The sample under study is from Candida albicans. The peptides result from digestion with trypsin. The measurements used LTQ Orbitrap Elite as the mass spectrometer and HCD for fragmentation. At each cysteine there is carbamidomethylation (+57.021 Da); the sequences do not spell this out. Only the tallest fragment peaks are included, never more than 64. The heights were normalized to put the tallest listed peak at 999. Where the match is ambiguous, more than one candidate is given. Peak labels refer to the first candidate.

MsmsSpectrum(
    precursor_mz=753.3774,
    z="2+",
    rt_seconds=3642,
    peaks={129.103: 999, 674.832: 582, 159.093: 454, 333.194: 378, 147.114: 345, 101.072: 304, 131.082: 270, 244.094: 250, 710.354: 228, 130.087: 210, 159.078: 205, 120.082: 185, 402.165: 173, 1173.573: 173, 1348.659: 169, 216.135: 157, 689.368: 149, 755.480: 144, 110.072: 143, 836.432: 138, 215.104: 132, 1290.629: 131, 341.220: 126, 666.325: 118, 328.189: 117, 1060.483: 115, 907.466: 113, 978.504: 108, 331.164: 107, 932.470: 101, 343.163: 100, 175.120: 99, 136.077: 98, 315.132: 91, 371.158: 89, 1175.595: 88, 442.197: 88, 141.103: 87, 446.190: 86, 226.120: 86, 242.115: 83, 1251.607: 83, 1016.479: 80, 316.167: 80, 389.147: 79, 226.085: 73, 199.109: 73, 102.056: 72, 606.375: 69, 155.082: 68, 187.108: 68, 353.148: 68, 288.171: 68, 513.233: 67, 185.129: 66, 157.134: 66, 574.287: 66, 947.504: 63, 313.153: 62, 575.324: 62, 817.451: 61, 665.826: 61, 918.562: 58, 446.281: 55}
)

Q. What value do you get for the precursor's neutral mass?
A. The value is 1504.740 Da, the product of (m/z − 1.00728) and 2.

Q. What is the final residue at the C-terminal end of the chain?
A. K = lysine.

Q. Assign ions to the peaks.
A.
147.114,y1 +K
333.194,y2 +W
446.281,y3 +I
575.324,y4 +E
817.451,y6 +LE
932.470,y7 +D
1175.595,y9 +DK
1290.629,y10 +D
216.135,b2 +SK
331.164,b3 +D
446.190,b4 +D
574.287,b5 +K
1060.483,b9
1173.573,b10 +I
129.103,y1-H2O
130.087,y1-NH3
316.167,y2-NH3
199.109,b2-NH3
313.153,b3-H2O
102.056,immonium E
159.093,immonium W

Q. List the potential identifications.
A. SKDDKDLEEIWK
P(correct): 0.90

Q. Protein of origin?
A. Early meiotic induction protein 1 (CAALFM_C205020WA, Q59ZI6), residues 2 to 13.

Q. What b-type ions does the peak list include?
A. b2, b3, b4, b5, b9 and b10.